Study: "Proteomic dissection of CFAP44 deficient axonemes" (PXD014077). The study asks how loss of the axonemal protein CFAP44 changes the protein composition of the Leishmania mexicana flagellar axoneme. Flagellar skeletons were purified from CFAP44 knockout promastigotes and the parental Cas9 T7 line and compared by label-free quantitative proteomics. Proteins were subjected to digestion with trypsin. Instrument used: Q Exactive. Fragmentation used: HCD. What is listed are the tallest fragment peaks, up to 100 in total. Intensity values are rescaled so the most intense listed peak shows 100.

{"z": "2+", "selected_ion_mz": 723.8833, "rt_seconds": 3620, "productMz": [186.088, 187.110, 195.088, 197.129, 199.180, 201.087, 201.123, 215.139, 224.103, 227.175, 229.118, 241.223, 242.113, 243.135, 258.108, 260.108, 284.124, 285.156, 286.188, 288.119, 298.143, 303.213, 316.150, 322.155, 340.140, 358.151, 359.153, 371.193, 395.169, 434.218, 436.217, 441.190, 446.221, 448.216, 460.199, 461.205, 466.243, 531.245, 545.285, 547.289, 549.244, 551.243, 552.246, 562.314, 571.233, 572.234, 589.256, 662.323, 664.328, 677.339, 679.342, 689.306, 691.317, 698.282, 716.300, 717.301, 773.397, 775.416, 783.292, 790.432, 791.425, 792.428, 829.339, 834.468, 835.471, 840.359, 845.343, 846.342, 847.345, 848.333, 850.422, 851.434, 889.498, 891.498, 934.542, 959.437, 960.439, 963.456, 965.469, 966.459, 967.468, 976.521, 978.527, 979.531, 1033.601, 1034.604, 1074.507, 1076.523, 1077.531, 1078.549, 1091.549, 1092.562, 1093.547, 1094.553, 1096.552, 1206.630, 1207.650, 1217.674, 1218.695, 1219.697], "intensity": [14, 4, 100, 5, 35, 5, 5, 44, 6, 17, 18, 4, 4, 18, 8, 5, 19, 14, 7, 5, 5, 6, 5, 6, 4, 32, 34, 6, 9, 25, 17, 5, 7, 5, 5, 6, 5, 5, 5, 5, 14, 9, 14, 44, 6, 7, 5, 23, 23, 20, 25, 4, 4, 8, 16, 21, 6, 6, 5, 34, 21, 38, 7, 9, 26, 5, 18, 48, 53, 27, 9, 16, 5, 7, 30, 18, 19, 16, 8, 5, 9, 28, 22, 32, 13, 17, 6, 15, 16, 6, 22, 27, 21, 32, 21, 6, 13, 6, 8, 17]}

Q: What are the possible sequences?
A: ELIDSVLDVC[Carbamidomethyl]RK
Estimated probability: 99%

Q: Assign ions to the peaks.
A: 215.139: a2, 243.135: b2, 286.188: y2-17, 303.213: y2, 446.221: y3-17, 545.285: y4-17, 562.314: y4, 677.339: y5, 773.397: y6-17, 790.432: y6, 889.498: y7, 976.521: y8, 1074.507: y9-17, 1091.549: y9